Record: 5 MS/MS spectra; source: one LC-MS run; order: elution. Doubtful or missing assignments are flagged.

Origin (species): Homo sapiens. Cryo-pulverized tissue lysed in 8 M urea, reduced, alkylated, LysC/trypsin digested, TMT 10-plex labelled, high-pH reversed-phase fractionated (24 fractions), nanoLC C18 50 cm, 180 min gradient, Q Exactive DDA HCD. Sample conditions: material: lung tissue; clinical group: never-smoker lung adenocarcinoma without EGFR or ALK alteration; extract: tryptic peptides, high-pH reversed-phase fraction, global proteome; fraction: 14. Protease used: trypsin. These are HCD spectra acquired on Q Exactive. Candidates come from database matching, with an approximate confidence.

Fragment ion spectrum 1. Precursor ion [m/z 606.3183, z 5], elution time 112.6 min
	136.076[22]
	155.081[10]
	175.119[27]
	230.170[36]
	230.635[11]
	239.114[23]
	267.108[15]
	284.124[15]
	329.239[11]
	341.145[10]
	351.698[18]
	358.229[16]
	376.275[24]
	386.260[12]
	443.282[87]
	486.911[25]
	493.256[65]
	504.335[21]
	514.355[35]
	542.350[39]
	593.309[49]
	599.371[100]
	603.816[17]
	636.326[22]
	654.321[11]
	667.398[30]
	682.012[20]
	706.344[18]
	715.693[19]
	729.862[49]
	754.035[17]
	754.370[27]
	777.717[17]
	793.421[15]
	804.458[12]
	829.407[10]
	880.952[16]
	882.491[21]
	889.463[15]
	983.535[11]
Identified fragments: 175.119: y(1)+ +R; 230.635: y(3)++ +RE; 351.698: y(5)++ +LE; 493.256: y(8)++ +PGE; 706.344: y(12)++; 889.463: y(15)++ +PLR; 593.309: y(15)+++; 636.326: y(16)+++ +E; 682.012: y(17)+++ +H; 715.693: y(18)+++ +T; 754.035: y(19)+++ +D; 777.717: y(20)+++ +A; 329.239: b(1)+ +(+229.16)-V; 386.260: b(2)+ +G; 443.282: b(3)+ +G; 542.350: b(4)+ +V; 599.371: b(5)+ +G; 882.491: b(8)+ +PAD; 983.535: b(9)+ +T; 880.952: y(15)-NH3++; 514.355: a(4)+; 155.081: int. GP; 239.114: int. TH; 267.108: int. HE; 284.124: int. PAD; 341.145: int. GPAD; 230.170: whole tag; 754.370: y(19)+++ 13C
Proposed peptide: (+229.16)-VGGVGPADTHEPLRPEAEPGELERER as its M+1 isotope (confidence 99%)

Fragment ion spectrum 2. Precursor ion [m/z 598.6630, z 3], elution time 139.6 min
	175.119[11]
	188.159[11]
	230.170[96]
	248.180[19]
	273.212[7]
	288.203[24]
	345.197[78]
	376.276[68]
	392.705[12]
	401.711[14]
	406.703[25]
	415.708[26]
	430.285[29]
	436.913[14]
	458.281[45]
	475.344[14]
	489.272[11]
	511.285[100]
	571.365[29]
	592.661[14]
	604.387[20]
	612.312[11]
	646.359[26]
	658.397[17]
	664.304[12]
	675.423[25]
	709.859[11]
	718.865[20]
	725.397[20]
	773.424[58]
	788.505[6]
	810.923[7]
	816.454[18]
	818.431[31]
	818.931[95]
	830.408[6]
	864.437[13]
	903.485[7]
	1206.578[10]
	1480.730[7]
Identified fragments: 376.276: y(1)+ +K(+229.16); 511.285: y(7)++; 612.312: y(9)++ +SD; 725.397: y(11)++ +II; 345.197: b(1)+ +(+229.16)-D; 458.281: b(2)+ +I; 571.365: b(3)+ +I; 658.397: b(4)+ +S; 773.424: b(5)+ +D; 709.859: b(11)++; 816.454: y(5)-NH3+; 903.485: y(6)-NH3+; 430.285: a(2)+; 592.661: parent-H2O+++; 230.170: whole tag
Proposed peptide: (+229.16)-DIISDTSGD(-18.01)FRK(+229.16) (confidence 70%); alternatively (+229.16)-DIISDTS(-18.01)GDFRK(+229.16) (confidence 15%)
Positional isomers that this scan does not fully resolve.

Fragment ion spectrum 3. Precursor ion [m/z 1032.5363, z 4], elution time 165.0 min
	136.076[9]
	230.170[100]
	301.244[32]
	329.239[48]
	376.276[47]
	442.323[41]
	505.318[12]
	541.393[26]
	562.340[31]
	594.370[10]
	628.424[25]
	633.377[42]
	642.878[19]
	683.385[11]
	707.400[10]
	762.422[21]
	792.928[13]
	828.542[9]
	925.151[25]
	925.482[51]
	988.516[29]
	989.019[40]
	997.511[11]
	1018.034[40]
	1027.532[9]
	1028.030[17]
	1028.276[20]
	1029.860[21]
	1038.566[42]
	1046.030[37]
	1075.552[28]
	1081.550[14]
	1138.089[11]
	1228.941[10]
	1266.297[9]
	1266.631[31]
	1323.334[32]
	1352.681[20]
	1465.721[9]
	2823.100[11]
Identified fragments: 376.276: y(1)+ +K(+229.16); 505.318: y(2)+ +E; 562.340: y(3)+ +G; 633.377: y(4)+ +A; 762.422: y(5)+ +E; 925.482: y(6)+ +Y; 1038.566: y(7)+ +L; 1352.681: y(10)+ +AQD; 1018.034: y(16)++; 1075.552: y(17)++ +D; 1266.297: y(33)+++; 329.239: b(1)+ +(+229.16)-V; 442.323: b(2)+ +L; 541.393: b(3)+ +V; 628.424: b(4)+ +S; 828.542: b(6)+ +LS; 642.878: b(11)++; 707.400: b(12)++ +E; 792.928: b(14)++ +GN; 988.516: b(17)++ +YLD; 1046.030: b(18)++ +D; 1081.550: b(19)++ +A; 1138.089: b(20)++ +L; 925.151: b(24)+++; 1029.860: b(27)+++ +AQD; 301.244: a(1)+; 1027.532: parent-H2O++++; 136.076: immonium Y; 230.170: whole tag; 989.019: b(17)++ 13C; 1266.631: y(33)+++ 13C
Proposed peptide: (+229.16)-VLVSLSAGGRDEGNYLDDALVRQDAQDLYEAGEK(+229.16) as its M+2 isotope (confidence 99%)

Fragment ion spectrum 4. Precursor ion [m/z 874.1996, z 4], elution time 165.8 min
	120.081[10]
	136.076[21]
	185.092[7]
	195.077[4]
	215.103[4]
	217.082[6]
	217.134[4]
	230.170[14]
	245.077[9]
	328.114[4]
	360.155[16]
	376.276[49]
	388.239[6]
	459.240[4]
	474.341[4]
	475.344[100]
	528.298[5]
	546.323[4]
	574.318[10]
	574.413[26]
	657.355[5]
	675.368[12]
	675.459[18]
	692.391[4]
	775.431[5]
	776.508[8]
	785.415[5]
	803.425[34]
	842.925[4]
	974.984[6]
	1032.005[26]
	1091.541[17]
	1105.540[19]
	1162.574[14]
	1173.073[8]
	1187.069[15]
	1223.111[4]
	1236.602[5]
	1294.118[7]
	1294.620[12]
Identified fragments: 376.276: y(1)+ +K(+229.16); 475.344: y(2)+ +V; 574.413: y(3)+ +V; 675.459: y(4)+ +T; 776.508: y(5)+ +T; 1223.111: y(19)++; 388.239: b(2)+ +(+229.16)-GT; 574.318: b(3)+ +W; 675.368: b(4)+ +T; 803.425: b(5)+ +Q; 1162.574: b(8)+ +PFD; 974.984: b(15)++; 1032.005: b(16)++ +N; 1105.540: b(17)++ +F; 1187.069: b(18)++ +Y; 1236.602: b(19)++ +V; 1294.118: b(20)++ +D; 657.355: b(4)-H2O+; 785.415: b(5)-H2O+; 546.323: a(3)+; 775.431: a(5)+; 215.103: int. VD; 217.082: int. DE-CO; 245.077: int. DE; 360.155: int. PFD; 120.081: immonium F; 136.076: immonium Y; 230.170: whole tag; 1294.620: b(20)++ 13C
Proposed peptide: (+229.16)-GTWTQPFDLASTREENFYVDETTVVK(+229.16) as its M+2 isotope (confidence 99%)

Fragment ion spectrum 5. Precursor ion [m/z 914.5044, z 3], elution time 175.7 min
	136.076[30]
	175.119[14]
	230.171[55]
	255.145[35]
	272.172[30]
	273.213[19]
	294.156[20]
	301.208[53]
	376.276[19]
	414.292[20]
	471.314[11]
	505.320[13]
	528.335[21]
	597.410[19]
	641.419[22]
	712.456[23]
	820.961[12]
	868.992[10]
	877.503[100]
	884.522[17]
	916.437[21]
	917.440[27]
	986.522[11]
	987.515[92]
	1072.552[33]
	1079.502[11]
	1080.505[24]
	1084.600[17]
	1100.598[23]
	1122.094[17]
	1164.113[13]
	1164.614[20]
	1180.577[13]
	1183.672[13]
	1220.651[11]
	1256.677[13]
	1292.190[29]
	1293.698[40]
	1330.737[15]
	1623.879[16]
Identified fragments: 175.119: y(1)+ +R; 272.172: y(2)+ +P; 597.410: y(5)+ +VLL; 884.522: y(8)+ +SAE; 1084.600: y(10)+ +AE; 1183.672: y(11)+ +V; 1330.737: y(12)+ +F; 820.961: y(15)++ +PGR; 877.503: y(16)++ +L; 1164.113: y(22)++; 1220.651: y(23)++ +L; 301.208: b(1)+ +(+229.16)-A; 414.292: b(2)+ +L; 471.314: b(3)+ +G; 528.335: b(4)+ +G; 641.419: b(5)+ +L; 712.456: b(6)+ +A; 987.515: b(8)+ +C(+57.02)D; 1100.598: b(9)+ +L; 1072.552: b(19)++; 1122.094: b(20)++ +V; 255.145: y(2)-NH3+; 1623.879: y(15)-NH3+; 868.992: y(16)-NH3++; 273.213: a(1)+; 230.171: whole tag; 1164.614: y(22)++ 13C
Proposed peptide: (+229.16)-ALGGLAC(+57.02)DLPGRFVAESAEVLLPR as its M+1 isotope (confidence 99%)